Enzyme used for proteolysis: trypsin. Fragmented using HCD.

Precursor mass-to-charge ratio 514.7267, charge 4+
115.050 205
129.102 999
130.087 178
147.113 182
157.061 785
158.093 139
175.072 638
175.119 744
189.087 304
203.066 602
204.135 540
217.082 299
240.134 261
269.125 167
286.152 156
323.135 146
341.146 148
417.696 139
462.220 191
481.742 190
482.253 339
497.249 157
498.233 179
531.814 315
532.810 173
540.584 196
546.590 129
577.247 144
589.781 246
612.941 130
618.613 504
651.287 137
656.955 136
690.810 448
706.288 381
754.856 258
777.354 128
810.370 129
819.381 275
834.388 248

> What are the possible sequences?
SDSEEKSDSEKKEDEEGK
Reliability: confident, 99%

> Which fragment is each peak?
m/z 147.113: y1
m/z 204.135: y2
m/z 462.220: y4
m/z 577.247: y5
m/z 706.288: y6
m/z 834.388: y7
m/z 417.696: y7++
m/z 481.742: y8++
m/z 589.781: y10++
m/z 690.810: y12++
m/z 754.856: y13++
m/z 819.381: y14++
m/z 546.590: y14+++
m/z 618.613: y16+++
m/z 656.955: y17+++
m/z 203.066: b2
m/z 129.102: y1-H2O
m/z 130.087: y1-NH3
m/z 810.370: y14-H2O++
m/z 175.072: a2
m/z 189.087: int(SE-CO)
m/z 217.082: int(SE)

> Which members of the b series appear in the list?
b2.